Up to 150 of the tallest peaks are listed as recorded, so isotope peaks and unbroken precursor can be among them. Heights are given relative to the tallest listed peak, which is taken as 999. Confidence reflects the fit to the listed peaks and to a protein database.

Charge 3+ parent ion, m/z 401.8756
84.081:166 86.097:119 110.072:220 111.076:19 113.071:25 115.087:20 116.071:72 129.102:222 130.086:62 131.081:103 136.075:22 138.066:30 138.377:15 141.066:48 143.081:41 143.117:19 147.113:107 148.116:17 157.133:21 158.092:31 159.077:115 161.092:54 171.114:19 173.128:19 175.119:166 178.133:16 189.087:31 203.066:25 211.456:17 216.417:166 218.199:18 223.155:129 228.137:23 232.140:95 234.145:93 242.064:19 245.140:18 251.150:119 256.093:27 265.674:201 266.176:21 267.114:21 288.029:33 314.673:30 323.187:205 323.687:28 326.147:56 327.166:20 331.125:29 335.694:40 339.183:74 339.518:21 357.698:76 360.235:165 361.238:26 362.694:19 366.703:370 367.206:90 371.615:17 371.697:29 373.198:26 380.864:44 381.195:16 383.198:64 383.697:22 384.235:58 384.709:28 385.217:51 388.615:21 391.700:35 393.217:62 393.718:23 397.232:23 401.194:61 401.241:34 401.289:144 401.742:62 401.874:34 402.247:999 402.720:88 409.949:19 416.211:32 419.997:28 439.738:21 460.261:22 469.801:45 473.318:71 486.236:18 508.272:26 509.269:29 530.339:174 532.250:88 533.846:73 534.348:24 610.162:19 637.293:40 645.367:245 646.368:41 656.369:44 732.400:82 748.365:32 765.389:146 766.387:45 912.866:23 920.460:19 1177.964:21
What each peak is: y1 +K at 147.11, y2 +S at 234.15, y6 at 765.39, y6++ at 383.20, y7++ +I at 439.74, y8++ +H at 508.27, y8+++ at 339.18, b2 +ST at 189.09, b3 +H at 326.15, y1-H2O at 129.10, y1-NH3 at 130.09, y6-NH3 at 748.37, a2 at 161.09, precursor+++ at 401.87, imm. K-NH3 at 84.08, imm. L/I at 86.10, imm. H at 110.07, imm. Y at 136.08, imm. H M+1 at 111.08, y1 M+1 at 148.12, y8+++ M+1 at 339.52, y6++ M+1 at 383.70, y6 M+1 at 766.39
First choice: STHIPYRDSK [almost certain]
Formula: C52H82N16O17; Theoretical neutral mass: 1202.6044 Da; Precursor error: +0.5 ppm; Explained intensity: 22%; Bonds covered: 5 of 9; Measured neutral mass: 1202.605 Da

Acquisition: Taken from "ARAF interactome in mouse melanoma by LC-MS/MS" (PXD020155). The sample originates from Mus musculus. Recorded for this sample: strain: NRAS-mutated mouse melanoma cells; material: cultured melanoma cells; medium: HAM F-12 with 10% fetal bovine serum; extract: anti-ARAF immunoprecipitation, on-bead tryptic digest. Proteins were digested with trypsin. Which instrument and fragmentation? Q Exactive HF-X and HCD.